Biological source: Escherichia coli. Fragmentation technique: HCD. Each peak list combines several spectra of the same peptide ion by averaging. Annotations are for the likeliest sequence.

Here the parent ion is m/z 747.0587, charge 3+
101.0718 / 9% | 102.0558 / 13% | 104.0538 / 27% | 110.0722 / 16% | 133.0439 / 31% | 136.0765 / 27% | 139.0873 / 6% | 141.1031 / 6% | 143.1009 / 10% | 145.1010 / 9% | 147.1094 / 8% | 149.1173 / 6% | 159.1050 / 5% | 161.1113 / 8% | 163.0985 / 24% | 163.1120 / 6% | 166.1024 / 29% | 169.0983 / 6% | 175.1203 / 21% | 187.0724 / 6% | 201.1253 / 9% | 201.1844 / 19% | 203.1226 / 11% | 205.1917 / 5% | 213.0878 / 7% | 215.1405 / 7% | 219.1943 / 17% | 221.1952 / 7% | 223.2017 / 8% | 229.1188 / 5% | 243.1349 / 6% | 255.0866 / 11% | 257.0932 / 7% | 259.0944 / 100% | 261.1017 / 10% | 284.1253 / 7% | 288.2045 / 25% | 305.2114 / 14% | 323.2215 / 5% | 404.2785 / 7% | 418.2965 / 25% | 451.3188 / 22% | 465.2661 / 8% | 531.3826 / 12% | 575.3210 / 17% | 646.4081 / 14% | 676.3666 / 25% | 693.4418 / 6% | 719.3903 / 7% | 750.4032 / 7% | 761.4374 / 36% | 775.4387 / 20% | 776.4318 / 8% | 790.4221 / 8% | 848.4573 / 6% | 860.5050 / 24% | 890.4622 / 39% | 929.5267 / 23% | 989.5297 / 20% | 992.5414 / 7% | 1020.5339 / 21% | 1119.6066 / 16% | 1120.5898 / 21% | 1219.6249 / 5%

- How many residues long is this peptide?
  The peptide is 17 residues long.

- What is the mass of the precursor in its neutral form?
  The neutral mass is 2238.154 Da, from (m/z − 1.00728) × 3.

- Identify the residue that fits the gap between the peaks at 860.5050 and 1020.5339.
  Between the peaks lies a gap of 160.0289, matching cysteine (C) with carbamidomethylation, for which the residue mass is 160.0306.

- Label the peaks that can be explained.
  175.1203 = y1 +R | 288.2045 = y2 +I | 575.3210 = y5 +SAE | 676.3666 = y6 +T | 775.4387 = y7 +V | 890.4622 = y8 +D | 989.5297 = y9 +V | 1120.5898 = y10 +M | 1219.6249 = y11 +V | 418.2965 = b1 +(+304.21)-L | 531.3826 = b2 +L | 646.4081 = b3 +D | 761.4374 = b4 +D | 860.5050 = b5 +V | 1020.5339 = b6 +C(+57.02) | 1119.6066 = b7 +V | 992.5414 = a6 | 102.0558 = Imm-E | 104.0538 = Imm-M | 133.0439 = Imm-C(cam) | 305.2114 = cleaved tag | 776.4318 = y7 isotope

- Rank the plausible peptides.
  (+304.21)-LLDDVC(+57.02)VMVDVTSAEIR - near certain, 99%